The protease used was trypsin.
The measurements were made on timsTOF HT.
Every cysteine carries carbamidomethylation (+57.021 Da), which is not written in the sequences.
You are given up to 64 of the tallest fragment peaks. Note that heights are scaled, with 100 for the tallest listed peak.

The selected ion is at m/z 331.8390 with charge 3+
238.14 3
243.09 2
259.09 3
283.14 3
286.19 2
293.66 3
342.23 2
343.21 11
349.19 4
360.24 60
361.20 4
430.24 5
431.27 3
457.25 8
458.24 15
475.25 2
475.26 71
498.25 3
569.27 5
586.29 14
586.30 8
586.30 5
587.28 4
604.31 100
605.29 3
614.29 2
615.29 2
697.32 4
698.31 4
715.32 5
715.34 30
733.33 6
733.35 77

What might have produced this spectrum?
1) FLEEN[Deamidated]GKR [very strong, 99%]

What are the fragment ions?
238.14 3 y4^2
243.09 2 unknown
259.09 3 internal EE
283.14 3 unknown
286.19 2 y2-NH3
293.66 3 unknown
342.23 2 unknown
343.21 11 y3-NH3
349.19 4 unknown
360.24 60 y3
361.20 4 unknown
430.24 5 unknown
431.27 3 unknown
457.25 8 y4-H2O
458.24 15 y4-NH3
475.25 2 unknown
475.26 71 y4
498.25 3 unknown
569.27 5 unknown
586.29 14 y5-H2O
586.30 8 unknown
586.30 5 unknown
587.28 4 y5-NH3
604.31 100 y5
605.29 3 unknown
614.29 2 unknown
615.29 2 unknown
697.32 4 unknown
698.31 4 unknown
715.32 5 unknown
715.34 30 y6-H2O
733.33 6 unknown
733.35 77 y6

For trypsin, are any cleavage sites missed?
Number missed: 1, directly after K7.